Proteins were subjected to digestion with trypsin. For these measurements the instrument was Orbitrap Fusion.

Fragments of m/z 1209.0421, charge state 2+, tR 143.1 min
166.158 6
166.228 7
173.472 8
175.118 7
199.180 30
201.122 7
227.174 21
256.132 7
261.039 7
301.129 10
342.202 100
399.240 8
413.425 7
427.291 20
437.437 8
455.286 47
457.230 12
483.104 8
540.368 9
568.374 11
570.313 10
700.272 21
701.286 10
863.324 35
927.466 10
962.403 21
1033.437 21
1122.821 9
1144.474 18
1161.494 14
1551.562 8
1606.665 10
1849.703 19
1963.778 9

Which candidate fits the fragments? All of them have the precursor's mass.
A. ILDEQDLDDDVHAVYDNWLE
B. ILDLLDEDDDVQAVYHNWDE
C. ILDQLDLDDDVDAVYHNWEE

B.

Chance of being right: 99%
Marked peaks: 199.180 is a2 | 227.174 is b2 | 301.129 is internal-YH | 342.202 is b3 | 427.291 is a4 | 455.286 is b4 | 457.230 is internal-DLLD | 568.374 is b5 | 700.272 is y5 | 863.324 is y6 | 927.466 is b8 | 962.403 is y7 | 1033.437 is y8 | 1144.474 is y9-NH3 | 1161.494 is y9 | 1849.703 is y15